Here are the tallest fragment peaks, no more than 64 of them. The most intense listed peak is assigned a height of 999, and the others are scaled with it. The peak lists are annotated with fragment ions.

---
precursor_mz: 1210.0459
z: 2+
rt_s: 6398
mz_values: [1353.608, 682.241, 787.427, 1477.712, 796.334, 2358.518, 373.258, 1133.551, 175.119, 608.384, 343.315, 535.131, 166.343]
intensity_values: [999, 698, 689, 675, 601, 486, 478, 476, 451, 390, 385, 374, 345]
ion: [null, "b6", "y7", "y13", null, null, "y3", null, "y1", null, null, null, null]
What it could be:
- ADNHEDLFSEKC(+57.02)ADEVADVVR (prob. 90%)
Precursor error: +0.6 ppm; Share of listed intensity explained: 42%; Backbone bonds with an ion: 5 of 20; Neutral mass: 2418.077 Da; Order taken from the database: A1-D6, L7-F8, S9-D14, E15-D18

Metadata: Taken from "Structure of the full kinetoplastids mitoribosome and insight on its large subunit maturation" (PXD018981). The study's record names Leishmania tarentolae and Trypanosoma cruzi cruzi. Proteolysis: trypsin. Instrument used: Q Exactive.